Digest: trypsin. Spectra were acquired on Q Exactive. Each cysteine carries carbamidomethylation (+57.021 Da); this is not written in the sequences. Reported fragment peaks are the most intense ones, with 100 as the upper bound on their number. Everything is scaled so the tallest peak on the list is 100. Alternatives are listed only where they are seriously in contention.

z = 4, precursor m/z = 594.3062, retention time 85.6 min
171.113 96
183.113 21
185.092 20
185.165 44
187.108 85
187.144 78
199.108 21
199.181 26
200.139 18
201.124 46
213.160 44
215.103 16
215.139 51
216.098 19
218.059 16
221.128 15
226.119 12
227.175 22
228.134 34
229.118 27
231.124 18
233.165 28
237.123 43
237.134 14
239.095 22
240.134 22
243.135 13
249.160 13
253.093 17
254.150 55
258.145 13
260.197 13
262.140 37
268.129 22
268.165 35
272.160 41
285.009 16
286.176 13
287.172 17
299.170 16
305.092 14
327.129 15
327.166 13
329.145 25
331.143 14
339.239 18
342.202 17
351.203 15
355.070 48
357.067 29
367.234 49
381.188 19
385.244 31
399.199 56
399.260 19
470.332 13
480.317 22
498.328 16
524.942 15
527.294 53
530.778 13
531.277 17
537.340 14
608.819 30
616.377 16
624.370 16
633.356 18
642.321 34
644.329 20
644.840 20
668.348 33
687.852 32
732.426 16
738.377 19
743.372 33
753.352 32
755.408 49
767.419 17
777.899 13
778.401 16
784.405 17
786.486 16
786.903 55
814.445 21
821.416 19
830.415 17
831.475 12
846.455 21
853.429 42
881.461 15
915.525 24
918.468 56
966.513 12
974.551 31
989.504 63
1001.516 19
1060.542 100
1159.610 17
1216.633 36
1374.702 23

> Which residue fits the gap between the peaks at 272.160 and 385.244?
The spacing of 113.084 matches leucine or isoleucine (L/I), whose residue mass is 113.084.

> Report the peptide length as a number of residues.
The peptide has 23 residues.

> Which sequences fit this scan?
#1 VATLLGCSPTSAGVAAYLDKHDK 99%

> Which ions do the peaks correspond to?
262.140 = y2+; 399.199 = y3+; 527.294 = y4+; 642.321 = y5+; 755.408 = y6+; 918.468 = y7+; 989.504 = y8+; 1060.542 = y9+; 530.778 = y9++; 1159.610 = y10+; 1216.633 = y11+; 608.819 = y11++; 1374.702 = y13+; 687.852 = y13++; 738.377 = y14++; 786.903 = y15++; 524.942 = y15+++; 830.415 = y16++; 171.113 = b2+; 272.160 = b3+; 385.244 = b4+; 498.328 = b5+; 743.372 = b22+++; 381.188 = y3-H2O+; 777.899 = y15-H2O++; 821.416 = y16-H2O++; 254.150 = b3-H2O+; 367.234 = b4-H2O+; 480.317 = b5-H2O+; 537.340 = b6-H2O+; 784.405 = b8-H2O+; 881.461 = b9-H2O+; 470.332 = a5+; 185.092 = internal-SP; 187.144 = internal-TL-CO; 199.108 = internal-PT; 199.181 = internal-LL-CO; 201.124 = internal-LD-CO; 215.139 = internal-TL; 216.098 = internal-SAG; 218.059 = internal-GC; 227.175 = internal-LL; 228.134 = internal-AGV; 229.118 = internal-LD; 253.093 = internal-HD; 268.165 = internal-ATL-H2O; 286.176 = internal-ATL; 299.170 = internal-AGVA; 305.092 = internal-GCS; 331.143 = internal-LGC; 399.260 = internal-ATLL; 778.401 = y15-H2O++ isotope

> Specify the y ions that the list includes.
y2, y3, y4, y5, y6, y7, y8, y9, y10, y11, y13, y14, y15 and y16.